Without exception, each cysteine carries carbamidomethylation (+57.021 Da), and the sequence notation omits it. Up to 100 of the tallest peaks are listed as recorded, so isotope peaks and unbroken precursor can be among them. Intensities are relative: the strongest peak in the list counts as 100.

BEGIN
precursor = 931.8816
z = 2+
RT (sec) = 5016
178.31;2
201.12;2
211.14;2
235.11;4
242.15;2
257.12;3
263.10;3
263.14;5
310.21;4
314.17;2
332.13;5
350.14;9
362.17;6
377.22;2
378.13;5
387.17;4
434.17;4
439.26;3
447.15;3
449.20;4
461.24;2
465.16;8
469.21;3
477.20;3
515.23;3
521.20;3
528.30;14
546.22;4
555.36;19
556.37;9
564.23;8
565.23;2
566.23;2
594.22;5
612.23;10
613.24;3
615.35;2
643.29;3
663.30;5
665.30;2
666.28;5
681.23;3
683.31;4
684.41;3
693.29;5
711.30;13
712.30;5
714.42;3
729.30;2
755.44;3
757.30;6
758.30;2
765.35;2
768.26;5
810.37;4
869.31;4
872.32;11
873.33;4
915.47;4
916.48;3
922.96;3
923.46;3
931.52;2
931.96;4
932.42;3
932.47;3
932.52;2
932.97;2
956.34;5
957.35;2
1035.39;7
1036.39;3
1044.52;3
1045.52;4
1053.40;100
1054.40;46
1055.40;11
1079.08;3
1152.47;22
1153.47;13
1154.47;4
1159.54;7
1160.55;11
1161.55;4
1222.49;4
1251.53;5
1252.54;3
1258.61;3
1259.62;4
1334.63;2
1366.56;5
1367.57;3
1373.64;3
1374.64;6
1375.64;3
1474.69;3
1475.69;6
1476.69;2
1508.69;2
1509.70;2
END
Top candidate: FSDFDVVPSTSCSHDY (0.99)
Chemical formula: C81H111N19O30S | Precursor mass error: +1.2 ppm | Backbone bonds with an ion: 12 of 15 | Protein: Cubilin (CUBN, O60494) | Location: 3080-3095 | Termini: one end was not made by the enzyme | Order taken from the database: F1-S2, H14-Y16
Ion assignments:
434.17,y3
521.20,y4
681.23,y5
768.26,y6
869.31,y7
956.34,y8
1053.40,y9
1152.47,y10
1251.53,y11
1366.56,y12
235.11,b2
350.14,b3
612.23,b5
711.30,b6
810.37,b7
1035.39,y9-H2O
332.13,b3-H2O
594.22,b5-H2O
693.29,b6-H2O
683.31,a6
263.10,internal-DF
314.17,internal-DVV
362.17,internal-FDV
378.13,internal-DFD
461.24,internal-FDVV
465.16,internal-SDFD
477.20,internal-DFDV
613.24,b5 isotope
712.30,b6 isotope
957.35,y8 isotope
1036.39,y9-H2O isotope
1054.40,y9 isotope
1055.40,y9 2nd isotope
1153.47,y10 isotope
1154.47,y10 2nd isotope
1252.54,y11 isotope
1367.57,y12 isotope

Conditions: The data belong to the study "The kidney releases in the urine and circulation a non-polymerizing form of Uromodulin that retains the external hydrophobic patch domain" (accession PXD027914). Taxonomy: Homo sapiens. The protease here was chymotrypsin. The method of fragmentation was HCD.